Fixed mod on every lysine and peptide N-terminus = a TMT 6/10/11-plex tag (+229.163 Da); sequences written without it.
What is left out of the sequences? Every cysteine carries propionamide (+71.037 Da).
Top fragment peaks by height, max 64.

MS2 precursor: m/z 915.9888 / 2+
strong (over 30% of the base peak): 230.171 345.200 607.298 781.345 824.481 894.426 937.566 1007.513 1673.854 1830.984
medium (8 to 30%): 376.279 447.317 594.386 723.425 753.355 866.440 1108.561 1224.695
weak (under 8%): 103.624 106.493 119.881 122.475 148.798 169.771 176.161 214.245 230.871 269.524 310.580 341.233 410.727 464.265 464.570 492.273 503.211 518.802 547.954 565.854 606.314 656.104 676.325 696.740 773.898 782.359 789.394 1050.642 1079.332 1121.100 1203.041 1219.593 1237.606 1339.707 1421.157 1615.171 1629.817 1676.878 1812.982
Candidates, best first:
  DFDCIITEFAK | very high
Calculated mass: 1829.9639 Da
Explained intensity: 72%
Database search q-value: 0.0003
Organism: Mus musculus
Order not shown by the fragments: none
Peaks accounted for: whole tag = 230.171, b1 = 345.200, y1 = 376.279, y2 = 447.317, b2 = 492.273, y3 = 594.386, b3 = 607.298, y4 = 723.425, b4 = 781.345, y5 = 824.481, a5 = 866.440, b5 = 894.426, y6 = 937.566, b6 = 1007.513, y7 = 1050.642, b7 = 1108.561, b8-H2O = 1219.593, y8 = 1224.695, b8 = 1237.606, p = 1830.984

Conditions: The sample is from Mus musculus. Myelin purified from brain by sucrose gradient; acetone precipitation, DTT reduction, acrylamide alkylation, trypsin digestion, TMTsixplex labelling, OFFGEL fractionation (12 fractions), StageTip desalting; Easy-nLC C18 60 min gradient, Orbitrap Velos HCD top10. The sample: material: brain myelin; mixed conditions: wild type and FA2H knockout at 6, 13 and 17 months. enzyme=trypsin. Instrument for these spectra: LTQ Orbitrap Velos. The peak lists were processed by MaxQuant, which moves fragments of known charge to their 1+ m/z.